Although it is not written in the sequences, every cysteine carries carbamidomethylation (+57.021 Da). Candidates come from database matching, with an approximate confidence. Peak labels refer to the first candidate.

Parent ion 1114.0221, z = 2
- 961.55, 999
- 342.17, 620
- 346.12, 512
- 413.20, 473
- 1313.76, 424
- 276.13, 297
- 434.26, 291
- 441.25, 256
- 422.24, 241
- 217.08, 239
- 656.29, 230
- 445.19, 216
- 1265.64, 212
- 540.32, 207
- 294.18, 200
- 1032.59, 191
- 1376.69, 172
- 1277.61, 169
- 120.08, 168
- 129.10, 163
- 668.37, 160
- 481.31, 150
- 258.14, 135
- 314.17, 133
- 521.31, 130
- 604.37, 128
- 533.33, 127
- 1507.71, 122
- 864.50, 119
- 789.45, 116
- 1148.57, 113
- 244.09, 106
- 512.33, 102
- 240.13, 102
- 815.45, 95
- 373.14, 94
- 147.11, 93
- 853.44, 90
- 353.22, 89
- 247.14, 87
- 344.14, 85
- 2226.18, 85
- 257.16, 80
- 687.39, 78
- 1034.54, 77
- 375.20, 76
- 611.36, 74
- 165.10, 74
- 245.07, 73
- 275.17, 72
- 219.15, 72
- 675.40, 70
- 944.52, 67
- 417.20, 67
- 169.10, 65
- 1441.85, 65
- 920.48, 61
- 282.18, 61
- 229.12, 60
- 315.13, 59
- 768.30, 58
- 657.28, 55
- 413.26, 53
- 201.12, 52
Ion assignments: y1 at 147.11; y4 at 434.26; y5 at 533.33; y6 at 604.37; y7 at 675.40; y8 at 789.45; y9 at 920.48; y10 at 1034.54; y11 at 1148.57; y12 at 1277.61; y13 at 1376.69; y14 at 1507.71; b2 at 217.08; b3 at 346.12; b4 at 445.19; y1-18 at 129.10; a4 at 417.20; AVS-18 internal at 240.13; AVS internal at 258.14; DEV internal at 344.14; VFQ internal at 375.20; imm. F at 120.08
Assignment: TDEVFQMVENNMNAAVSTVK (very strong, 99%)
Chemical formula: C93H151N25O34S2 | Calculated mass: 2226.0297 Da | Mass error: -0.0 ppm | Cleavages seen: 15 of 19 | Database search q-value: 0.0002 | Measured neutral mass: 2226.030 Da | Residues whose order the peaks leave open: T1-D2, F5-Q6, S17-V19

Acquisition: The sample: material: cells. Enzyme: trypsin. Note that the instrument was Orbitrap Fusion Lumos.